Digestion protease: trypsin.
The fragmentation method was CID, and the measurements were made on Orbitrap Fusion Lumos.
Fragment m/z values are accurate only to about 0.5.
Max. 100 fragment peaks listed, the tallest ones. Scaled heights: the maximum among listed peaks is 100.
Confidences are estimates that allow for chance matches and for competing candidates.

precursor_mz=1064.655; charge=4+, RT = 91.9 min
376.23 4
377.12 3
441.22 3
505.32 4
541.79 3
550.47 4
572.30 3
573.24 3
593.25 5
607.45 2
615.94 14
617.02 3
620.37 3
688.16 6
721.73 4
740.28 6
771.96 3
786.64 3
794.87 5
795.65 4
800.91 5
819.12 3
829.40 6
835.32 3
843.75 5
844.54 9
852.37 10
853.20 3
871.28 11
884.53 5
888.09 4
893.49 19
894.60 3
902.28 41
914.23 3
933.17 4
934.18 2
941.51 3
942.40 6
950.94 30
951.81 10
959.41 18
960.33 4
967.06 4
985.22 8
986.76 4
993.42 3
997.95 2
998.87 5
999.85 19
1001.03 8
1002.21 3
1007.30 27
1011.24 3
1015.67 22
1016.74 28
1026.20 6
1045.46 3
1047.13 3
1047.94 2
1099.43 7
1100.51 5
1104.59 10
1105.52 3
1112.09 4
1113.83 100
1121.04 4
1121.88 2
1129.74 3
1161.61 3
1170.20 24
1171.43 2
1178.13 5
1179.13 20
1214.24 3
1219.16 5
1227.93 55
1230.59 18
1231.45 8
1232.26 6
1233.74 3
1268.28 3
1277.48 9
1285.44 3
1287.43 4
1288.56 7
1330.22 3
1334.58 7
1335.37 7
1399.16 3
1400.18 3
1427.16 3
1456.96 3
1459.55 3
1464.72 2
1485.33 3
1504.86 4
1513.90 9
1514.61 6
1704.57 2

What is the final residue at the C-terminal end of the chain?
K, that is, lysine.

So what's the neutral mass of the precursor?
The calculation (m/z − 1.00728) × 4 returns 4254.591 Da.

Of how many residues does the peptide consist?
Residue count: 33.

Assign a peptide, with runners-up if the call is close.
(tmt)-FSEM(ox)MNNMGGDEDVDLPEVDGADDDS(ph)QDS(ph)DDEK(tmt) [85%] / (tmt)-FSEMM(ox)NNMGGDEDVDLPEVDGADDDS(ph)QDS(ph)DDEK(tmt) [10%]

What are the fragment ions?
m/z 1113.83: y17 2+
m/z 1227.93: y19 2+ or y20-H3PO4 2+
m/z 902.28: y5
m/z 950.94: y14 2+
m/z 1007.30: b16-H2O 2+ or b16-NH3 2+
m/z 1170.20: y18 2+
m/z 1015.67: b16 2+ or y16-H3PO4 2+
m/z 893.49: y13 2+
m/z 959.41: b15 2+
m/z 1230.59: b8
m/z 615.94: b8 2+
m/z 871.28: b5
m/z 852.37: b13 2+
m/z 1104.59: y17-H2O 2+
m/z 844.54: y13-H3PO4 2+
m/z 1277.48: y20 2+
m/z 1513.90: y25 2+
m/z 1231.45: b8 isotope
m/z 1099.43: b7
m/z 1334.58: y21 2+
m/z 740.28: b4
m/z 593.25: b3
m/z 1100.51: b7 isotope
m/z 376.23: y1
m/z 1287.43: b9
m/z 505.32: y2
m/z 1285.44: y21-H3PO4 2+
m/z 1459.55: b11
m/z 620.37: y3

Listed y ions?
y1, y2, y3, y5, y13, y14, y17, y18, y20, y21 and y25.

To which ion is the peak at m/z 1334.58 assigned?
Peak at m/z 1334.58, assigned y21 2+: the last 21 residues (DVDLPEVDGADDDSQDSDDEK), charge 2+.

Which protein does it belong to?
Prostaglandin E synthase 3 (PTGES3, Q15185), residues 123 to 155.

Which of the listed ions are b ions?
b3, b4, b5, b7, b8, b9, b11, b13 and b15.